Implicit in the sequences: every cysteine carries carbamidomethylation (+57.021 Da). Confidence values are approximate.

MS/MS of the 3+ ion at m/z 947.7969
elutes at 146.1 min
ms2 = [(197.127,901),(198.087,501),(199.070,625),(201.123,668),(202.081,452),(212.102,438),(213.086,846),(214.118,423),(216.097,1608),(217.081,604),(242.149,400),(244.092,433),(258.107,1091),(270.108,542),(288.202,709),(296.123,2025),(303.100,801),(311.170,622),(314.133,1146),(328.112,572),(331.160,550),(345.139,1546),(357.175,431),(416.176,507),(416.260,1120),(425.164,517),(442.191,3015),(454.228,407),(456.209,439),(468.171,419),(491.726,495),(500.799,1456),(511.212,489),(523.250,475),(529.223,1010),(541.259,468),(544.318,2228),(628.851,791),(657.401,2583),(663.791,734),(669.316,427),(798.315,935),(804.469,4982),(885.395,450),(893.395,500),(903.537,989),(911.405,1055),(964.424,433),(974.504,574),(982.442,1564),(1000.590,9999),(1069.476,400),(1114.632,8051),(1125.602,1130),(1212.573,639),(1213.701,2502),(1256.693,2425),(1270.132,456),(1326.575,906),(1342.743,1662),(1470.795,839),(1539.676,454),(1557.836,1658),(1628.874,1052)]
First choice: (ac)-MEPSEQSGPDLASQEVNPVFLQQLR
Confidence in the match: firm, 99%
Modified residues: acetylation on the N-terminus; Calculated mass: 2840.3651 Da; Error: +1.3 ppm; Explained intensity: 75%; Bonds covered: 14 of 24; Protein's organism: Sparus aurata; Observed mass: 2840.369 Da
Peaks accounted for:
288.202,y2
416.260,y3
544.318,y4
657.401,y5
804.469,y6
903.537,y7
1000.590,y8
500.799,y8++
1114.632,y9
1213.701,y10
1342.743,y11
1470.795,y12
1557.836,y13
1628.874,y14
1270.132,y23++
303.100,b2
197.127,internal PV
198.087,internal QS-H2O
199.070,internal SE-H2O
212.102,internal NP
213.086,internal PD
214.118,internal VN
216.097,internal QS
217.081,internal SE
242.149,internal LQ
258.107,internal EQ
270.108,internal GPD
296.123,internal EPS-H2O
311.170,internal VNP
314.133,internal EPS
345.139,internal SEQ
357.175,internal QEV
416.176,internal ASQE
442.191,internal PSEQ
529.223,internal PSEQS

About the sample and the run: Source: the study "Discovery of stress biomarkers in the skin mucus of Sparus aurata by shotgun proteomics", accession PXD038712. Species of origin: Sparus aurata. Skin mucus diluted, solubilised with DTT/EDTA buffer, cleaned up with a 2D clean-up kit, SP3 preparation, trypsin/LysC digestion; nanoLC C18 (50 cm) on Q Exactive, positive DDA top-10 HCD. Conditions of this sample: material: skin mucus; treatment: hypoxia. Protease: trypsin. Analysis was carried out on Q Exactive.